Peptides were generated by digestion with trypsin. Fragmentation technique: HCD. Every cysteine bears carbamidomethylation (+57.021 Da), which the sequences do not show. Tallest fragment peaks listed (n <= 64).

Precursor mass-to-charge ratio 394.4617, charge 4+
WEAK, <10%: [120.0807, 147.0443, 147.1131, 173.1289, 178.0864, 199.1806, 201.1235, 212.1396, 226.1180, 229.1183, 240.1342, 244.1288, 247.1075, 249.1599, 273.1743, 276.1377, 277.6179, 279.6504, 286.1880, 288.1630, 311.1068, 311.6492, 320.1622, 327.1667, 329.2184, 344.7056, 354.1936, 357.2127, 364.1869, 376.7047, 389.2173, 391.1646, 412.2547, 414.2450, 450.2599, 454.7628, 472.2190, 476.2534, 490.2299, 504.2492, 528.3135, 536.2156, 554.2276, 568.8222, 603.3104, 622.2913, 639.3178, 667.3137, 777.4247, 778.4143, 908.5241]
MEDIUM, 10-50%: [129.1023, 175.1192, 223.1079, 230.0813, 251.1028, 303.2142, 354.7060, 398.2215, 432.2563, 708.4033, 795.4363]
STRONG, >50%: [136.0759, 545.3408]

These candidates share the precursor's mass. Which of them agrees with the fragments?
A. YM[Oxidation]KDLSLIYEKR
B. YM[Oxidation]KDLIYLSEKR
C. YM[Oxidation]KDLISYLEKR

Select C (YM[Oxidation]KDLISYLEKR). The b and y ion matches total 12 for A, 12 for B and 16 for C.

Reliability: 99%
Interpreted peaks:
136.08	Imm-Y
545.34	y4+
223.11	internal SY-CO
795.44	y6+
432.26	y3+
398.22	y6++
303.21	y2+
708.40	y5+
175.12	y1+
354.71	y5++
251.10	internal SY
554.23	b4+
273.17	y4++
201.12	internal IS
504.25	internal M[Oxidation]KDL
391.16	internal M[Oxidation]KD
490.23	b4-CH4SO+
667.31	b5+
454.76	y7++
277.62	b4++
311.11	b2+
173.13	internal IS-CO
603.31	b5-CH4SO+
276.14	internal M[Oxidation]K
229.12	internal DL
536.22	b4-H2O+
414.25	y3-H2O+
908.52	y7+
357.21	internal KDL
568.82	y9++
528.31	y4-NH3+
244.13	internal KD
247.11	b2-CH4SO+
286.19	y2-NH3+
364.19	internal ISY
778.41	y6-NH3+
389.22	y6-H2O++
639.32	a5+
777.42	y6-H2O+